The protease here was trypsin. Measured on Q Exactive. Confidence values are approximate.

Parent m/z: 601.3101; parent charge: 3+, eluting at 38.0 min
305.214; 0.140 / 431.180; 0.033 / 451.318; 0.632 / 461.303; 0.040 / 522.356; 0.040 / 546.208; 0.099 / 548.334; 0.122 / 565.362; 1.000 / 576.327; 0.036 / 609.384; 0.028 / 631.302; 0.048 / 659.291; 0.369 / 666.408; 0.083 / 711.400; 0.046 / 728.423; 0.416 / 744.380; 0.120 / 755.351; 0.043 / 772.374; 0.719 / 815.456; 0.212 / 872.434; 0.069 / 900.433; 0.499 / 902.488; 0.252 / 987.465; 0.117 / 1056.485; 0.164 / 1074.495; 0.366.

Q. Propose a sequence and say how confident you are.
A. NC[Carbamidomethyl]RDLLQSSYNK[TMTpro] (prob. 0.99)

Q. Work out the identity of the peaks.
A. tag ion at 305.21, b3 at 431.18, y1 at 451.32, b4 at 546.21, y2-NH3 at 548.33, y2 at 565.36, b5 at 659.29, y3-NH3 at 711.40, y3 at 728.42, a6 at 744.38, b6-NH3 at 755.35, b6 at 772.37, y4 at 815.46, a7 at 872.43, b7 at 900.43, y5 at 902.49, b8 at 987.47, b9-H2O at 1056.49, b9 at 1074.50

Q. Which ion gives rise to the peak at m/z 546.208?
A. Identity of m/z 546.208: b4 - the first 4 residues (NCRD), charge 1+.

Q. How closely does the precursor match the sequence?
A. Error in ppm: -1.6 (calculated m/z 601.3111).

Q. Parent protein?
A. Small ribosomal subunit protein mS29 (DAP3, P51398), residues 164 to 175.

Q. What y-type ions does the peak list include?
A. y1, y2, y3, y4 and y5.